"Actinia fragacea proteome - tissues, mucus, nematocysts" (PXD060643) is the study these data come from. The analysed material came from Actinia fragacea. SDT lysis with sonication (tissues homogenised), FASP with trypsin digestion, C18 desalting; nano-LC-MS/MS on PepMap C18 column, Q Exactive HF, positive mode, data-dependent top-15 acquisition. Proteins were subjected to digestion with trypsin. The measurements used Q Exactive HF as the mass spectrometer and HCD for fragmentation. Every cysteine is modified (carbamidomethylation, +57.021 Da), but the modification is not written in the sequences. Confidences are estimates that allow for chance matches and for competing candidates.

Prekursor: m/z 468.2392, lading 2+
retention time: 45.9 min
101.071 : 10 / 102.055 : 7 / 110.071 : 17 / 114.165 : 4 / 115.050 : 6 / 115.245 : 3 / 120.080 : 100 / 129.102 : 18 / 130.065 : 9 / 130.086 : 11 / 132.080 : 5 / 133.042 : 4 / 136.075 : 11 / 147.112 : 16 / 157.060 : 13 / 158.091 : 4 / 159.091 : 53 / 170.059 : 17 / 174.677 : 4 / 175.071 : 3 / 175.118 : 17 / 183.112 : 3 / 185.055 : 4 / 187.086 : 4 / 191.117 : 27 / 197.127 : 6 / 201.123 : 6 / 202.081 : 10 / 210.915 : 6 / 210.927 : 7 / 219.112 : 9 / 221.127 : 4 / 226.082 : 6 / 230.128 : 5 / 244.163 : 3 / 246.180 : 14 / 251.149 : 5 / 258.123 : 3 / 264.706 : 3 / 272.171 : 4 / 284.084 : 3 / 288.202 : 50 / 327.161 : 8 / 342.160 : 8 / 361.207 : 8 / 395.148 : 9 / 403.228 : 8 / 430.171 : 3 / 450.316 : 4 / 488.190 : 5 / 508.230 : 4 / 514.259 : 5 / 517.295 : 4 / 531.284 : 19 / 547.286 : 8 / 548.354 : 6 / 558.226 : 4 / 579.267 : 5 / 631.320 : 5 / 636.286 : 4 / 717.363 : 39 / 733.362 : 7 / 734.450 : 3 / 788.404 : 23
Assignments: 175.118 = y1 +R; 288.202 = y2 +I; 403.228 = y3 +D; 531.284 = y4 +Q; 717.363 = y5 +W; 788.404 = y6 +A; 219.112 = b2 +FA; 158.091 = y1-NH3; 514.259 = y4-NH3; 191.117 = a2; 230.128 = internal AW-CO; 258.123 = internal AW; 430.171 = internal WQD; 101.071 = Imm-Q; 120.080 = Imm-F; 159.091 = Imm-W
Rank 1: FAWQDIR
Confidence in the match: 0.99
Modifications: none
Calculated mass: 934.4661 Da
Protein match: Glutamyl aminopeptidase-like (LOC116299876, A0A6P8IDN8)
Location: 127-133
Observed mass: 934.464 Da
Order not shown by the fragments: none